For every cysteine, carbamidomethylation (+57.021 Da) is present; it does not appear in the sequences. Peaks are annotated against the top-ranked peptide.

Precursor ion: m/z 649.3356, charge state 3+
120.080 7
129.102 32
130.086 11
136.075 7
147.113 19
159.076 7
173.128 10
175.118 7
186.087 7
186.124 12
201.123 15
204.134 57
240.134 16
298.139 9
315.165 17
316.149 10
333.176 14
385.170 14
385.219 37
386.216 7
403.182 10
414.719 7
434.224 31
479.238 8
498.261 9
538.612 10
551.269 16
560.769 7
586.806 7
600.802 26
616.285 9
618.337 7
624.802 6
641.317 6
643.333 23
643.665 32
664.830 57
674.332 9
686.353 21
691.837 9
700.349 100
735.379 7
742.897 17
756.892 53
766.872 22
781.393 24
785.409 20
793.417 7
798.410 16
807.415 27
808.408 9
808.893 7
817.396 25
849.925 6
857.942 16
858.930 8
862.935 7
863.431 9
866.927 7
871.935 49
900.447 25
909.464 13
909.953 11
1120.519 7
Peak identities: y1 147.113; y2 204.134; y3 333.176; y4 434.224; y15^2 781.393; b3 385.219; b7^2 414.719; b8^2 479.238; b10^2 551.269; b11^2 600.802; b12^2 664.830; b13^2 700.349; b14^2 756.892; b15^2 807.415; b16^2 871.935; b17^2 900.447; y1-H2O 129.102; y1-NH3 130.086; y2-H2O 186.124; y3-H2O 315.165; y3-NH3 316.149; b13-NH3^2 691.837; b15-H2O^2 798.410; b16-H2O^2 862.935; precursor-H2O^3 643.333; precursor-NH3^3 643.665; b16-H2O^2+i 863.431
Peptide: RLDSRAEEGSVQAITEGK, 99%
Mods: none
Error: -0.8 ppm
Matched intensity: 65%
Cleavages seen: 11 of 17
Neutral mass: 1944.985 Da

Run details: Sample conditions: run type: standard. The fragments were produced by HCD. Origin: chemical peptide synthesis.